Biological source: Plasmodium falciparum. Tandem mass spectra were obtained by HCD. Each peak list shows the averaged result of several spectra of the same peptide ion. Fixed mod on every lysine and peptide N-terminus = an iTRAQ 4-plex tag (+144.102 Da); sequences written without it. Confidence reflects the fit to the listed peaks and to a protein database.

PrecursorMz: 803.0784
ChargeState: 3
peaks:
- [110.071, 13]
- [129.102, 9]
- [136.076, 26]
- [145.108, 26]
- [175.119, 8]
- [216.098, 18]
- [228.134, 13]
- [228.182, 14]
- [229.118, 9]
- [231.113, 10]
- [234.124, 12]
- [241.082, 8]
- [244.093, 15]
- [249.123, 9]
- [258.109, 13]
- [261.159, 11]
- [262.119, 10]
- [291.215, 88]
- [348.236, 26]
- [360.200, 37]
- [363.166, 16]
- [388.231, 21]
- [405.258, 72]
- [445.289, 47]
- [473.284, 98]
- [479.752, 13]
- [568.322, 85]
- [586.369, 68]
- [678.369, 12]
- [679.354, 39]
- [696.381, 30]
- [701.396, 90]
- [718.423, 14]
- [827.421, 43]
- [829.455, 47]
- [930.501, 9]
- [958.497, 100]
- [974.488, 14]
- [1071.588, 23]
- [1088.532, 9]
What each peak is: Imm-Y 136.076 | whole tag 145.108 | int(TN) 216.098 | int(NI) 228.134 | int(LD) 229.118 | int(FT-H2O) 231.113 | int(NF-CO) 234.124 | int(DQ) 244.093 | int(FT) 249.123 | int(QE) 258.109 | int(IF) 261.159 | int(NF) 262.119 | y1+ 291.215 | b2+ 360.200 | int(FTN) 363.166 | y2-NH3+ 388.231 | y2+ 405.258 | a3+ 445.289 | b3+ 473.284 | y3+ 568.322 | b4+ 586.369 | y4-H2O+ 678.369 | y4-NH3+ 679.354 | y4+ 696.381 | b5+ 701.396 | y5+ 827.421 | b6+ 829.455 | a7+ 930.501 | b7+ 958.497 | y6+ 974.488 | b8+ 1071.588 | y7+ 1088.532
Assignment: TNILDQEIFTNFMQYNK
Confidence: almost certain
Formula: C103[13C]6H167N25[15N]2O32S | Monoisotopic mass: 2406.2133 Da | Share of listed intensity explained: 91%